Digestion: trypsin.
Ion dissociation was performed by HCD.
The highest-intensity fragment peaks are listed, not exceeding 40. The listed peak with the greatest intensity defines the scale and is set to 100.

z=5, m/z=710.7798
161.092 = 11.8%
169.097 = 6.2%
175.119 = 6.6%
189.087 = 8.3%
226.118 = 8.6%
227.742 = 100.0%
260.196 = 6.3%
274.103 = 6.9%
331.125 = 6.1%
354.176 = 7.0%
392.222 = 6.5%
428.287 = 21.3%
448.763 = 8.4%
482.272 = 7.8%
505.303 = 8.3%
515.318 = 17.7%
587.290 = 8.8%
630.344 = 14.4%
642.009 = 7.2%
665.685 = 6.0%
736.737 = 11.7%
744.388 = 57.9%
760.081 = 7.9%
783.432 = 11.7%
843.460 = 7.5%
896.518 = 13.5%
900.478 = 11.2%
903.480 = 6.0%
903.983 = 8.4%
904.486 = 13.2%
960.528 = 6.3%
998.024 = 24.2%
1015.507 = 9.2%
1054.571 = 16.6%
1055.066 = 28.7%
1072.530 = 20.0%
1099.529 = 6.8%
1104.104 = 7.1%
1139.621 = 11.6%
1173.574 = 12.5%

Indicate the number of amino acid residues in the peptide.
Residue count: 34.

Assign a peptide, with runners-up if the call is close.
  TSPQQKLIIVEGC(+57.02)QRQGAIVAVTGDGVNDSPALK 99%

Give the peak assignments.
y2 at 260.196, y4 at 428.287, y5 at 515.318, y6 at 630.344, y7 at 744.388, y8 at 843.460, y9 at 900.478, y10 at 1015.507, y11 at 1072.530, y12 at 1173.574, y12^2+ at 587.290, b2 at 189.087, b7 at 783.432, b7^2+ at 392.222, b8 at 896.518, b8^2+ at 448.763, b9^2+ at 505.303, b17^3+ at 642.009, b18^2+ at 998.024, b18^3+ at 665.685, b19^2+ at 1054.571, b20^2+ at 1104.104, b21^2+ at 1139.621, b21^3+ at 760.081, a2 at 161.092, internal PA at 169.097, internal PQ at 226.118, internal TGD at 274.103, internal TGDG at 331.125, internal PQQ at 354.176, internal PQQK at 482.272, b19^2+ isotope at 1055.066

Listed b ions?
b2, b7, b8, b9, b17, b18, b19, b20 and b21.